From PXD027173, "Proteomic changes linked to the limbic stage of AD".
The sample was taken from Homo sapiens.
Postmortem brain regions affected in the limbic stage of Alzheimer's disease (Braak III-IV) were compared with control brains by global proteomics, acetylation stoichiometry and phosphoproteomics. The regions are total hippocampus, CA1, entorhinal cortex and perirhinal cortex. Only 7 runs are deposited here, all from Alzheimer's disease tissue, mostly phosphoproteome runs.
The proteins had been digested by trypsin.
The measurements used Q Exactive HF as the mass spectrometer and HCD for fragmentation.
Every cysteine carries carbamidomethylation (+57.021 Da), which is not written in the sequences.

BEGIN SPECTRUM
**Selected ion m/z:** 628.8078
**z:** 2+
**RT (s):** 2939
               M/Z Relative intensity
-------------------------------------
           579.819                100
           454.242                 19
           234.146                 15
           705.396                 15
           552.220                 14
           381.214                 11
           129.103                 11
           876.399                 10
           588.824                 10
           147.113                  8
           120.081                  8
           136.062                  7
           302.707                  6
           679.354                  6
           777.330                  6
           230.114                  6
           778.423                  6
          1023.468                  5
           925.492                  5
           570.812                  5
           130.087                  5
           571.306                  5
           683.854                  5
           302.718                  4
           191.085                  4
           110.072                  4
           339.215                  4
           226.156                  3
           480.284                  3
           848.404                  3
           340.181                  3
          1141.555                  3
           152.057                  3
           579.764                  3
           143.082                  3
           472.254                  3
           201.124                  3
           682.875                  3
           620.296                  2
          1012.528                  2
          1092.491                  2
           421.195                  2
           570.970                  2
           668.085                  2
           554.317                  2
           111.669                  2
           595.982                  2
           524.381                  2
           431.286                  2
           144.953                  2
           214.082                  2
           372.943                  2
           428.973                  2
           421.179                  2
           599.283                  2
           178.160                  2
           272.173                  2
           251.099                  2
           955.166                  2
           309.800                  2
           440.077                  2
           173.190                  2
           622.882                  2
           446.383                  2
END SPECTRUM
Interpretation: RIS(ph)DPQVFSK
Estimated probability: 99%
PTMs: phosphorylation on S3 | Theoretical neutral mass: 1255.5962 Da | Matched intensity: 69% | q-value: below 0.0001 | Protein: Filamin A-interacting protein 1-like (FILIP1L, Q4L180) | Location: 789-798 | Protein's organism: Homo sapiens | Neutral mass: 1255.601 Da | Order not shown by the fragments: R1-D4, P5-Q6
Fragment matches: 120.081 is immonium F, 129.103 is y1-H2O, 130.087 is y1-NH3, 147.113 is y1, 234.146 is y2, 339.215 is b3-H3PO4, 340.181 is b6-H3PO4++, 381.214 is y3, 454.242 is b4-H3PO4, 472.254 is int PQVF, 480.284 is y4, 552.220 is b4, 579.819 is p-H3PO4++, 620.296 is p-NH3++, 679.354 is b6-H3PO4, 705.396 is y6, 777.330 is b6, 778.423 is b7-H3PO4, 848.404 is a7, 876.399 is b7, 925.492 is b8-H3PO4, 1012.528 is b9-H3PO4, 1023.468 is b8, 1092.491 is b9-H2O